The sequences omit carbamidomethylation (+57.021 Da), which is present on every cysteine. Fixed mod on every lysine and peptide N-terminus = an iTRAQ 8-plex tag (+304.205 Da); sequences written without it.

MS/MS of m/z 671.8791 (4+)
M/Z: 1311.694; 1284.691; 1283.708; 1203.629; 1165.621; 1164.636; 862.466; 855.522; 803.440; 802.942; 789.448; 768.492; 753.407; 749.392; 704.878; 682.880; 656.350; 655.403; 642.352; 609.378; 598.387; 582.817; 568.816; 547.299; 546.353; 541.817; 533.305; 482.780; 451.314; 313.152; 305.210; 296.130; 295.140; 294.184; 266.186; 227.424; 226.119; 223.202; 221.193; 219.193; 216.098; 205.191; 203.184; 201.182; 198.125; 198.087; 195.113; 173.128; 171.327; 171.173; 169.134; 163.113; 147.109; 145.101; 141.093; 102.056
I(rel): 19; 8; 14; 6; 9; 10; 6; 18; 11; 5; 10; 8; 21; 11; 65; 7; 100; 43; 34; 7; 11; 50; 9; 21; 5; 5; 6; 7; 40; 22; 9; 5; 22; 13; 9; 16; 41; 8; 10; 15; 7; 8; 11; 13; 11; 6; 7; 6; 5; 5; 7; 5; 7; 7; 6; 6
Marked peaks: 656.350 b9(2+), 704.878 b10(2+), 582.817 b8(2+), 655.403 y3, 226.119 PQ internal, 451.314 y1, 313.152 PQS internal, 295.140 PQS-18 internal, 547.299 b7(2+), 753.407 b11(2+), 1311.694 b9, 855.522 y5, 1283.708 a9, 198.125 PQ-28 internal, 598.387 y2, 1164.636 b8, 305.210 intact tag, 768.492 y4, 195.113 PP internal, 216.098 QS internal, 482.780 b6(2+), 198.087 QS-18 internal, 102.056 immonium E, 546.353 b3, 802.942 b12(2+)
Sequence: GALFRDEAFPPVPQSLGFK
Posterior probability: 0.99
Could also be: none close
Elemental formula: C112[13C]14H194N30[15N]2O32
Mass error: -2.8 ppm
Intensity explained: 66%
Cleavages seen: 13 of 18

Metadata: Sample organism: Capra hircus. Experimental condition: strain: Anhui white goat; material: ovary; itraq mix: prepubertal and pubertal ovaries. Digestion: trypsin. The spectra were recorded on Q Exactive HF.